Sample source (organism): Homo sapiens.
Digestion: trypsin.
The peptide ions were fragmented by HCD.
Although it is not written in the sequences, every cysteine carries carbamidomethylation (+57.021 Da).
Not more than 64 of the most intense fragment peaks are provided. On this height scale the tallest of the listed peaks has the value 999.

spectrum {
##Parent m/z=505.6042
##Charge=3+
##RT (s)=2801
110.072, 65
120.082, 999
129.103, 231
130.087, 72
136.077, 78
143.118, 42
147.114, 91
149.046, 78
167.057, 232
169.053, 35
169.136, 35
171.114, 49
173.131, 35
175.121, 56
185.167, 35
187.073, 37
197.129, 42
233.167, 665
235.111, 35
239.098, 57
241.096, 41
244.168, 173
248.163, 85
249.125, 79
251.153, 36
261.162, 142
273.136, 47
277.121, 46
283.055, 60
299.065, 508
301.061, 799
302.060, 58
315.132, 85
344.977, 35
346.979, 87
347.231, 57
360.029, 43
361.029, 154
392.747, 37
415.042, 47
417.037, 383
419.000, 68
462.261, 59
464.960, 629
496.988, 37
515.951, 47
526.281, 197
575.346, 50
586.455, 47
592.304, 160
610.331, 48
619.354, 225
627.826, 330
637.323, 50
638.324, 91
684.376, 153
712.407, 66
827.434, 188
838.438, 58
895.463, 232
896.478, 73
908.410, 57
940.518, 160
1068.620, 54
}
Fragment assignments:
m/z 147.114: y1+
m/z 248.163: y2+
m/z 347.231: y3+
m/z 462.261: y4+
m/z 575.346: y5+
m/z 712.407: y6+
m/z 827.434: y7+
m/z 940.518: y8+
m/z 592.304: y10++
m/z 627.826: y11++
m/z 684.376: y12++
m/z 261.162: b2+
m/z 129.103: y1-H2O+
m/z 130.087: y1-NH3+
m/z 526.281: y9-NH3++
m/z 233.167: a2+
m/z 315.132: int ADQ
m/z 110.072: imm H
m/z 120.082: imm F
First choice: FIADQLDHLN[+0.9840]VTK [very high, 99%]
Mods: deamidation on N10
Theoretical neutral mass: 1513.7777 Da
Precursor error: +8.6 ppm
Backbone bonds with an ion: 11 of 12
Organism: Homo sapiens
Stretches of unproven order: D4-Q5